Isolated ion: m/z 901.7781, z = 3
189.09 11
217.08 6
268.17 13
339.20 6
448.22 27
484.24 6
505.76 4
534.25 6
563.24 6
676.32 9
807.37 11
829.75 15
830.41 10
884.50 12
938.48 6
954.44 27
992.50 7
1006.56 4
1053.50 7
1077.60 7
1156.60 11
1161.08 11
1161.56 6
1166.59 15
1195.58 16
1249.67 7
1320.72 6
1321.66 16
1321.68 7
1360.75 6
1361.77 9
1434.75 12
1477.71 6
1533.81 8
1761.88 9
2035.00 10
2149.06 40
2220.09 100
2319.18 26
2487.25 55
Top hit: SEPAVANC[+57.0215]IQRPVDLVFMLDGSER (0.99)
Modifications: carbamidomethylation on C8
Elemental formula: C115H187N33O38S2
Theoretical neutral mass: 2702.3156 Da
Mass error: -1.2 ppm
Backbone bonds with an ion: 15 of 23
Residues whose order the peaks leave open: S1-E2, C8-I9, Q10-R11, P12-D14, G21-R24
Assigned peaks:
m/z 189.09: a(2)
m/z 217.08: b(2)
m/z 268.17: PAV internal
m/z 339.20: PAVA internal
m/z 448.22: y(4)
m/z 484.24: b(5)
m/z 563.24: y(5)
m/z 676.32: y(6)
m/z 807.37: y(7)
m/z 829.75: y(22)^3
m/z 954.44: y(8)
m/z 1053.50: y(9)
m/z 1166.59: y(10)
m/z 1195.58: y(21)^2
m/z 1477.71: y(13)
m/z 1761.88: y(15)
m/z 2035.00: y(17)
m/z 2149.06: y(18)
m/z 2220.09: y(19)
m/z 2319.18: y(20)
m/z 2487.25: y(22)

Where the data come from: Organism: Danio rerio. The sample: material: regenerating mandible tissue. Enzyme used for proteolysis: trypsin. MS/MS acquired on Q Exactive HF. Charge deconvolution was applied to those fragments whose charge was readable.